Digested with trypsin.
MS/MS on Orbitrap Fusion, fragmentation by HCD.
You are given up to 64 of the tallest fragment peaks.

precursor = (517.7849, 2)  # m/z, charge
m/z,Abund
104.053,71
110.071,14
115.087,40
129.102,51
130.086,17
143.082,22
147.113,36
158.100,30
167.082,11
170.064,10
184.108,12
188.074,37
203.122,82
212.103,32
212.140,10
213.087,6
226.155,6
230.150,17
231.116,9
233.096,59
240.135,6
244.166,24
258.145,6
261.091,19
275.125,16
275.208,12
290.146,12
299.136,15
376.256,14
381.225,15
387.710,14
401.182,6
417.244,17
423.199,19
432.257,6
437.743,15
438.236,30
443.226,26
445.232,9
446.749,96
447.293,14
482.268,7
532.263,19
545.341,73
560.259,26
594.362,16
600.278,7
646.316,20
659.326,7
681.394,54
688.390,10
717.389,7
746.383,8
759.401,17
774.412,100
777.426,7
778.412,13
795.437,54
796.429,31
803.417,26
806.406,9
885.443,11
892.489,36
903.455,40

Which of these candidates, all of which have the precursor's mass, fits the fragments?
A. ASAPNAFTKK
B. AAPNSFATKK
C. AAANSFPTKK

B
Totals of matched b and y ions: 6 for A, 12 for B and 8 for C.

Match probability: 99%
Assignments: y1 +K 147.11; y2 +K 275.21; y3 +T 376.26; y4 +A 447.29; y5 +F 594.36; y6 +S 681.39; y7 +N 795.44; y8 +P 892.49; y8^2 446.75; y9^2 +A 482.27; b2 +AA 143.08; b3 +P 240.14; y1-H2O 129.10; y1-NH3 130.09; y7-H2O 777.43; y7-NH3 778.41; y8-H2O^2 437.74; y8-NH3^2 438.24; b5-H2O 423.20; a2 115.09; a3 212.14; int(PNS) 299.14
Apparently also in the isolation window: MEGGDLREK, charge 2, m/z 517.75; its peaks: b2 261.09; y3 432.26; y4 545.34; y6 717.39; y7 774.41; y8 903.46